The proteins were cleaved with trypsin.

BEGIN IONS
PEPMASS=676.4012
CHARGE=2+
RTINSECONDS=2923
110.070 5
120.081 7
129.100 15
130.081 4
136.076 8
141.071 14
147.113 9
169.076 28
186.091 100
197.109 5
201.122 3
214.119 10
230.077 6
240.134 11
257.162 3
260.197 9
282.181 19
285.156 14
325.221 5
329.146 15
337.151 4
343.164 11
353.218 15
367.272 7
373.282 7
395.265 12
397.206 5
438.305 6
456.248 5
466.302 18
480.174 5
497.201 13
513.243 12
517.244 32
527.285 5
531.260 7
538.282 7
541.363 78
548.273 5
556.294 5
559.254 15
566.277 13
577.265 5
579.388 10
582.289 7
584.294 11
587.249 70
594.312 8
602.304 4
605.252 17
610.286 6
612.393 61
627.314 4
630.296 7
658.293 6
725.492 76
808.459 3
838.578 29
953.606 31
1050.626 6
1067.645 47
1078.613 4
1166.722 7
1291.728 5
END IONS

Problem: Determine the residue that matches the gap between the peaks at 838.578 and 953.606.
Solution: Delta = 115.028; match: aspartate (D) (residue mass 115.027).

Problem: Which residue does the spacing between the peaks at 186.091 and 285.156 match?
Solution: A residue mass of 99.068, that of valine (V), matches the observed gap of 99.065.

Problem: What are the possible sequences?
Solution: {"ANVNDIIAPALIK": "99%"}

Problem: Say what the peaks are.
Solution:
147.11	y1 +K
260.20	y2 +I
373.28	y3 +L
541.36	y5 +PA
725.49	y7 +IA
838.58	y8 +I
953.61	y9 +D
1067.65	y10 +N
1166.72	y11 +V
186.09	b2 +AN
285.16	b3 +V
627.31	b6 +NDI
1050.63	y10-NH3
497.20	b5-NH3
610.29	b6-NH3
257.16	a3
214.12	NV internal
230.08	ND internal
240.13	APA internal
282.18	IAP internal
329.15	VND internal
343.16	NDI internal
353.22	IAPA internal
395.27	IIAP internal
456.25	NDII internal

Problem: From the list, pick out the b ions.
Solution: b2, b3 and b6.

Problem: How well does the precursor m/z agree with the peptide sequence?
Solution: Calc. m/z 676.4008, error +0.6 ppm.

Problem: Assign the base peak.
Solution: That peak, m/z 186.091, is b2: the first 2 residues (AN), charge 1+.

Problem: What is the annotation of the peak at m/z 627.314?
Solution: Assignment for m/z 627.314: b6, i.e. the first 6 residues (ANVNDI), charge 1+.